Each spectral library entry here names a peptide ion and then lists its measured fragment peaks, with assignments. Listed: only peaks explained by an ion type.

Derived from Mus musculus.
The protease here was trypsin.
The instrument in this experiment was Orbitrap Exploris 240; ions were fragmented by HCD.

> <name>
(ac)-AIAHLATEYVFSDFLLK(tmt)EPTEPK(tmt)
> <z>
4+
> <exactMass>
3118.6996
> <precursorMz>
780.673
          mz    intensity   assignment
======================================
     110.070          167   immonium H
     120.079          999   immonium F
     136.074          559   immonium Y
     230.166          392      tag ion
     350.129           87     int. FSD
     376.270          174           y1
     400.733           56         y5²⁺
     407.233           68           a4
     435.228          394           b4
     471.343           93 int. LK(tmt)
     473.321          700           y2
     487.300          122 int. K(tmt)E
     548.310          361           b5
     600.383          123 int. LK(tmt)E
     602.361           87           y3
     619.345          229           b6
     634.874           55     y7-H2O²⁺
     643.881          180         y7²⁺
     691.409           91     y8-H2O²⁺
     700.420          291         y8²⁺
     702.379          135       b7-H2O
     720.391           97           b7
     756.960          144         y9²⁺
     800.458          460           y5
     830.495          126        y10²⁺
     831.422          250       b8-H2O
     849.431          471           b8
     888.009           72        y11²⁺
     929.501          101           y6
     931.523           69        y12²⁺
     984.497           59           a9
    1005.058           90        y13²⁺
    1012.492          428           b9
    1111.557          220          b10
//
Confidence: 99%

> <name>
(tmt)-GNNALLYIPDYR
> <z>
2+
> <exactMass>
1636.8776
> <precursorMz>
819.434
          mz    intensity   assignment
======================================
     136.074          167   immonium Y
     158.090           43       y1-NH3
     175.116          195           y1
     213.084           51      int. PD
     230.166          167      tag ion
     287.187           46           b1
     321.151          108       y2-NH3
     338.177          999           y2
     401.228           55           b2
     436.176           31       y3-NH3
     487.275           51           a3
     515.269          144           b3
     533.227          113       y4-NH3
     550.253          102           y4
     558.311          122           a4
     586.305          311           b4
     671.393           74           a5
     682.361           33       b5-NH3
     699.386          435           b5
     784.474           56           a6
     795.443           38       b6-NH3
     810.917           33      p-NH3²⁺
     812.469          402           b6
     826.395           51           y6
     939.477           52           y7
     947.534           46           a7
     975.529          254           b7
    1052.558           36           y8
    1088.612           90           b8
    1300.687           53          b10
//
Confidence: 99%

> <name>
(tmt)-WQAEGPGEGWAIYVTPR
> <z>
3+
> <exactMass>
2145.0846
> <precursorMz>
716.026
          mz    intensity   assignment
======================================
     136.074          188   immonium Y
     155.079          178      int. GP
     159.089          999   immonium W
     175.116          148           y1
     212.099           73     int. GPG
     216.110           93   int. GW-CO
     230.166          208      tag ion
     244.104          113      int. GW
     249.156           62   int. IY-CO
     255.141          307       y2-NH3
     272.167          217           y2
     277.150           59      int. IY
     284.119          177     int. EGP
     315.140           79     int. GWA
     341.140          181    int. EGPG
     348.186           59     int. AIY
     356.187          109       y3-NH3
     373.213          169           y3
     416.243          208           b1
     472.280          250           y4
     544.299          483           b2
     587.341           68           a3
     615.336          377           b3
     635.340          769           y5
     744.375          704           b4
     748.422          529           y6
     783.385           75       b5-H2O
     801.395          715           b5
     819.457          592           y7
     955.467          170           b7
    1005.533          105           y8
    1056.514           75           a8
    1062.554          228           y9
    1084.507          206           b8
    1141.528          398           b9
//
Confidence: 99%